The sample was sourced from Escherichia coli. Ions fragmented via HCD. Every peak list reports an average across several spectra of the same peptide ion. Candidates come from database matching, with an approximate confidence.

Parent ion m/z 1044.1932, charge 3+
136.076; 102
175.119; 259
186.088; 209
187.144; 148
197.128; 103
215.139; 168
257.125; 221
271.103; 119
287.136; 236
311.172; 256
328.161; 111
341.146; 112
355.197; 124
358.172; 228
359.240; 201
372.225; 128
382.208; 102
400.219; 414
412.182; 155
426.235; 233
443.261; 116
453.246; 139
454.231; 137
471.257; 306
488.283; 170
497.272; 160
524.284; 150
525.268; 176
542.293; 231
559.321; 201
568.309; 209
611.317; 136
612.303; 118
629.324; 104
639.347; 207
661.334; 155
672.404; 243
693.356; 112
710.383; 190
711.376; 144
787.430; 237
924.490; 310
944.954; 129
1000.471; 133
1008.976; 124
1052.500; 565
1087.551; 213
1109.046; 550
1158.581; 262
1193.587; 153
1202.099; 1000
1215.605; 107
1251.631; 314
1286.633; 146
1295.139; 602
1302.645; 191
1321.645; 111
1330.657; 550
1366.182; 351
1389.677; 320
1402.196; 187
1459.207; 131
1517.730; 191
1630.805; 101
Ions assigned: Y immonium 136.076, y1 175.119, internal NA 186.088, a2 187.144, b2-H2O 197.128, b2 215.139, internal NAA 257.125, internal TNA 287.136, b3-H2O 311.172, internal NAAA 328.161, internal TNAA 358.172, y3 359.240, a4 372.225, b4-H2O 382.208, b4 400.219, a5 443.261, b5-H2O 453.246, b5-NH3 454.231, b5 471.257, y4 488.283, b6-H2O 524.284, b6-NH3 525.268, b6 542.293, y5 559.321, b7-H2O 611.317, b7-NH3 612.303, b7 629.324, y6 672.404, b8-H2O 710.383, b8-NH3 711.376, y7 787.430, y8 924.490, y16++ 944.954, y17-NH3++ 1000.471, y17++ 1008.976, y18++ 1052.500, y9 1087.551, y19++ 1109.046, y20++ 1158.581, y21-NH3++ 1193.587, y21++ 1202.099, y10 1215.605, y22++ 1251.631, b24++ 1286.633, y23++ 1295.139, y11 1302.645, y24-H2O++ 1321.645, y24++ 1330.657, y25++ 1366.182, y12 1389.677, y13 1517.730, y14 1630.805
Best hit: LTNAAASVSVISQEELQSSQYHDLAEALR
Match confidence: high, 99%
Calculated mass: 3129.5578 Da
Explained intensity: 86%
Backbone bonds with an ion: 24 of 28